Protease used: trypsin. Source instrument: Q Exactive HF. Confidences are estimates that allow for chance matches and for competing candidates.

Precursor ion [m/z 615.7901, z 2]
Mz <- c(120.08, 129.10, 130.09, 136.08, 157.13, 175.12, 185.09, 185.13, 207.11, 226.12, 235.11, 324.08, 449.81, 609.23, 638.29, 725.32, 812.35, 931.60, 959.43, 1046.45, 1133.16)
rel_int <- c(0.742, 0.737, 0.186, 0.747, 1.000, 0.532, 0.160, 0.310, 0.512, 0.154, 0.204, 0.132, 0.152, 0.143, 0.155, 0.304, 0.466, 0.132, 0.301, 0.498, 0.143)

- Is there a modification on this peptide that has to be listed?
  No, there is none to report.

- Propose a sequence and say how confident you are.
  AISFSSGGFSDR
Posterior probability: 99%
Other candidates: none close

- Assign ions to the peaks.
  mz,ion
120.08,imm. F
157.13,a2
175.12,y1
185.13,b2
207.11,int. SF-CO
235.11,int. SF
638.29,y6
725.32,y7
812.35,y8
959.43,y9
1046.45,y10

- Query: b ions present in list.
  b2.

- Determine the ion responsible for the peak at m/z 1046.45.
  m/z 1046.45 is y10: the last 10 residues (SFSSGGFSDR), charge 1+.